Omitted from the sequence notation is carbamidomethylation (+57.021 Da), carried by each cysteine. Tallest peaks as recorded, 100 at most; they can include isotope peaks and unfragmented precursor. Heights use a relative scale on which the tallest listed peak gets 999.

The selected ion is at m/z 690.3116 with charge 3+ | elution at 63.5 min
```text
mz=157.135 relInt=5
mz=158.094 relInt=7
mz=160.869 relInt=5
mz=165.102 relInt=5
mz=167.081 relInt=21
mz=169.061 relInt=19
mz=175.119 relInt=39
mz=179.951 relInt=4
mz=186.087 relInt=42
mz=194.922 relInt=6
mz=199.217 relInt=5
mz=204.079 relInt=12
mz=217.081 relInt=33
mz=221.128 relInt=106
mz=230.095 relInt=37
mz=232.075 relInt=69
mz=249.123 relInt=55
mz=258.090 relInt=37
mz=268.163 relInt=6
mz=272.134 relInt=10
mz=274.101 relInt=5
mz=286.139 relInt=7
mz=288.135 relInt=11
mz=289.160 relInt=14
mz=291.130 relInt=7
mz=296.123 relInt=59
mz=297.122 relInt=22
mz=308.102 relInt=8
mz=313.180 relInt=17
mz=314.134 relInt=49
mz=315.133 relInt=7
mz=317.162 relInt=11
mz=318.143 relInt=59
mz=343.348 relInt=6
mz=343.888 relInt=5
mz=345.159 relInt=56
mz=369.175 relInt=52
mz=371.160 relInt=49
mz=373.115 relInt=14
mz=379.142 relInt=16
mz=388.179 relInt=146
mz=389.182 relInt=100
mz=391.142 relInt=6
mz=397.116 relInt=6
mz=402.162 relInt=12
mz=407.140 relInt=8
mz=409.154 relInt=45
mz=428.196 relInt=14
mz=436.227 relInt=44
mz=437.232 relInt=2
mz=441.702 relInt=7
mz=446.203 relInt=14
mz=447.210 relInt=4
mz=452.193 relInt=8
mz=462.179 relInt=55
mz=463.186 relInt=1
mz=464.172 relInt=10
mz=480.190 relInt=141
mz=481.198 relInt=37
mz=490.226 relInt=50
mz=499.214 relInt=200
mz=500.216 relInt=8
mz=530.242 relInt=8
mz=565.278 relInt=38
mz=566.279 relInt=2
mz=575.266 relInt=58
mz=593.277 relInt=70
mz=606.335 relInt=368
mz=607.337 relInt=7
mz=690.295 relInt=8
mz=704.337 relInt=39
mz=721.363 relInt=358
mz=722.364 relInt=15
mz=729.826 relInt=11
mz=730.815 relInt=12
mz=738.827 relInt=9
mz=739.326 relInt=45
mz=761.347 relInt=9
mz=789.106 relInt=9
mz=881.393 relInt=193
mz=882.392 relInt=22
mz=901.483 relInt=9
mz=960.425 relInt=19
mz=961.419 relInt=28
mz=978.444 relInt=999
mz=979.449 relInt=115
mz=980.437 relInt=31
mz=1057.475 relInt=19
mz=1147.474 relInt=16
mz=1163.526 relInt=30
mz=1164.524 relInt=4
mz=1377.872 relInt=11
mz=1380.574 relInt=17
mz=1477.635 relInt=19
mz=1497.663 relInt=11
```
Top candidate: TFCAIPSEGQPCN[Deamidated]GLFNR, 99%
Modified residues: deamidation on N13 | Elemental formula: C88H133N25O29S2 | Monoisotopic mass: 2067.9142 Da | Mass error: -0.6 ppm | Matched intensity: 80% | Bonds covered: 12 of 17 | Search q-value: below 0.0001 | Protein: DUF676 domain-containing protein (SMACR_07853, A0A8S8ZFI6) | Location: 337-354 | Organism: Sordaria macrospora | Residues whose order the peaks leave open: T1-F2, P6-E8, G9-Q10, G14-L15
Assignments: 175.119 y1, 289.160 y2, 436.227 y3, 606.335 y5, 721.363 y6, 881.393 y7, 978.444 y8, 1163.526 y10, 738.827 y13++, 249.123 b2, 409.154 b3, 480.190 b4, 593.277 b5, 158.094 y1-NH3, 272.134 y2-NH3, 704.337 y6-NH3, 961.419 y8-NH3, 729.826 y13-H2O++, 391.142 b3-H2O, 462.179 b4-H2O, 575.266 b5-H2O, 221.128 a2, 452.193 a4, 565.278 a5, 186.087 int. GQ, 204.079 int. CA-CO, 217.081 int. SE, 230.095 int. PC-CO, 232.075 int. CA, 258.090 int. PC, 274.101 int. SEG, 286.139 int. N[Deamidated]GL, 296.123 int. PSE-H2O, 314.134 int. PSE, 345.159 int. CAI, 373.115 int. PCN[Deamidated], 379.142 int. FCA, 402.162 int. SEGQ, 499.214 int. PSEGQ, 690.295 int. PCN[Deamidated]GLF, 437.232 y3 isotope, 463.186 b4-H2O isotope, 481.198 b4 isotope, 500.216 int. PSEGQ isotope, 566.279 a5 isotope, 607.337 y5 isotope, 722.364 y6 isotope, 882.392 y7 isotope, 979.449 y8 isotope, 1164.524 y10 isotope

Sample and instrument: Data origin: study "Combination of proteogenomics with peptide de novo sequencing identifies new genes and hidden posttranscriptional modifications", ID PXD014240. Sample: Sordaria macrospora. Protein cleavage by trypsin.